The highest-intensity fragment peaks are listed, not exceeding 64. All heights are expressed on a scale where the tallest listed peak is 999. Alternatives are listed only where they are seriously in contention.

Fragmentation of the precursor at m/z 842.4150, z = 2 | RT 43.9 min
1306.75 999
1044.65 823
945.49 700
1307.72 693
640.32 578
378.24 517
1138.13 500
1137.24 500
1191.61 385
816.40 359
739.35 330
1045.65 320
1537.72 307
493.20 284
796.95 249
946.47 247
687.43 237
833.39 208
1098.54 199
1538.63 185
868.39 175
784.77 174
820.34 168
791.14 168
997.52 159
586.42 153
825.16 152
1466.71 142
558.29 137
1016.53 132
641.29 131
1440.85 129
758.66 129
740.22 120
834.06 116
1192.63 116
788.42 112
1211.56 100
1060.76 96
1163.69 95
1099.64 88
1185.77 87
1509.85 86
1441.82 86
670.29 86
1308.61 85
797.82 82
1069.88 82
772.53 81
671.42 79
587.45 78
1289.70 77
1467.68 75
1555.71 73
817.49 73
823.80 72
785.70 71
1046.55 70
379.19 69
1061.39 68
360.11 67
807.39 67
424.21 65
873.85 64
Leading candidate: SRTQLTEEVFDC[Carbamidomethyl]AK (99%)
Formula: C70H114N20O26S
Intensity explained: 72%
Bond coverage: 10 of 13
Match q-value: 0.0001
Neutral mass: 1682.815 Da
Stretches of unproven order: S1-Q4
Annotated peaks: 360.11 [y3-H2O] | 378.24 [y3] | 379.19 [y3 M+1] | 493.20 [y4] | 558.29 [a5] | 586.42 [b5] | 587.45 [b5 M+1] | 640.32 [y5] | 641.29 [y5 M+1] | 670.29 [b6-NH3 or y11²⁺] | 687.43 [b6] | 739.35 [y6] | 740.22 [y6 M+1] | 788.42 [a7] | 816.40 [b7] | 817.49 [b7 M+1] | 833.39 [parent-H2O²⁺] | 868.39 [y7] | 945.49 [b8] | 946.47 [b8 M+1] | 997.52 [y8] | 1016.53 [a9] | 1044.65 [b9] | 1045.65 [b9 M+1] | 1098.54 [y9] | 1099.64 [y9 M+1] | 1191.61 [b10] | 1192.63 [b10 M+1] | 1211.56 [y10] | 1289.70 [b11-NH3] | 1306.75 [b11] | 1307.72 [b11 M+1] | 1466.71 [b12] | 1467.68 [b12 M+1] | 1537.72 [b13] | 1538.63 [b13 M+1]

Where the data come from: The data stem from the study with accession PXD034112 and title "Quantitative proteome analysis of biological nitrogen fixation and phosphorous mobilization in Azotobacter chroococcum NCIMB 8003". Conditions of this sample: organism: Azotobacter chroococcum; strain: NCIMB 8003; material: cells. The protease here was trypsin. Acquired on Orbitrap Fusion with CID. The fragment scans are low resolution (about ±0.5 m/z).